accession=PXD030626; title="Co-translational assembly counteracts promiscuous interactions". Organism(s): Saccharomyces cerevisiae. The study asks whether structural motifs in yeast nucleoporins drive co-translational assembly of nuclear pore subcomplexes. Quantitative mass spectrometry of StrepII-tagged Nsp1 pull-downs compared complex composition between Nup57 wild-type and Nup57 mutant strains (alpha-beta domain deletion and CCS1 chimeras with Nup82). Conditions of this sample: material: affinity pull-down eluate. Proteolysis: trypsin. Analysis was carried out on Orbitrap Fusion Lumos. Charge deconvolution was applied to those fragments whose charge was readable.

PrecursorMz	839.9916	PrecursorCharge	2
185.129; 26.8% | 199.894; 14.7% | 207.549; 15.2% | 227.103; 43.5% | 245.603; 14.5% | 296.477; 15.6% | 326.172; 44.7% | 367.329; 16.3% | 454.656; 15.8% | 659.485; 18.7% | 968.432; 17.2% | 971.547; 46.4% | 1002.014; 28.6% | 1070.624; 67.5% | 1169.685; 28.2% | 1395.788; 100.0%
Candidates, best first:
- LAVPEVVDLIDNLLR | 90%
Mass error: +1.3 ppm; Bond coverage: 5 of 14; Protein: Casein kinase II subunit alpha' (CKA2, P19454); Organism: Saccharomyces cerevisiae; Observed mass: 1677.969 Da; Order not shown by the fragments: L1-A2, P4-E5, D8-R15
Fragment assignments: 1395.788 = y12 | 1070.624 = y9 | 971.547 = y8 | 326.172 = int VPE | 227.103 = int PE | 1169.685 = y10 | 185.129 = b2